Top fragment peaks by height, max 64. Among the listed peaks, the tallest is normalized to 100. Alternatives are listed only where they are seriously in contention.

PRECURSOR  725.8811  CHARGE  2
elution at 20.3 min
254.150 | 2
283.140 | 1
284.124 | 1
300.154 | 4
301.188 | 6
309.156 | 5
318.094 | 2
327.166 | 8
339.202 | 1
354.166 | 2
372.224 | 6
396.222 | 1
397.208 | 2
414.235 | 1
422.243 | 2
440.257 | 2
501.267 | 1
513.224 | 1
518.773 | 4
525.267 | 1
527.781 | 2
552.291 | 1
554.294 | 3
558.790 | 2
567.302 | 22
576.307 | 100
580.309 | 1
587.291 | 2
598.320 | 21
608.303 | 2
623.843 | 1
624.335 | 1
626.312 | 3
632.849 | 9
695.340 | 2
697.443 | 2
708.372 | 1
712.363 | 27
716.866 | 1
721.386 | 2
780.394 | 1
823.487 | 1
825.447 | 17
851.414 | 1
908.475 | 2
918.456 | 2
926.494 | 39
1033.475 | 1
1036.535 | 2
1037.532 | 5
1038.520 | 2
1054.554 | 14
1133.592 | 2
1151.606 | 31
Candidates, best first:
  ADLPQTINPEAGPK, very high
Modified residues: none; Formula: C63H103N17O22; Monoisotopic mass: 1449.7464 Da; Error: +0.9 ppm; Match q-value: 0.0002; Taxon: Myxococcus xanthus; Peptide ends: one end was not made by the enzyme; Order not fixed by the main ion series: A1-D2, G12-K14
Fragment assignments:
300.154,b3+
301.188,y3+
309.156,internal-PQT-H2O
327.166,internal-PQT
339.202,internal-LPQ
372.224,y4+
397.208,b4+
501.267,y5+
518.773,y10-H2O++
525.267,b5+
527.781,y10++
554.294,internal-PQTIN
567.302,y11-H2O++
576.307,y11++
580.309,y6-H2O+
598.320,y6+
608.303,b6-H2O+
623.843,y12-H2O++
624.335,y12-NH3++
626.312,b6+
632.849,y12++
695.340,y7-NH3+
712.363,y7+
721.386,b7-H2O+
825.447,y8+
926.494,y9+
1036.535,y10-H2O+
1037.532,y10-NH3+
1054.554,y10+
1133.592,y11-H2O+
1151.606,y11+

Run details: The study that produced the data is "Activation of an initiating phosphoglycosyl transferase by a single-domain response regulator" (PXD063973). The material is from Myxococcus xanthus DK 1622. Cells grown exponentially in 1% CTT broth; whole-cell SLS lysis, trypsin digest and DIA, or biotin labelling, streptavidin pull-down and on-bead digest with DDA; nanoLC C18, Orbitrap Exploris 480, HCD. Conditions of this sample: strain: DK1622 background; material: cells. enzyme=trypsin. Setup: Orbitrap Exploris 480, HCD.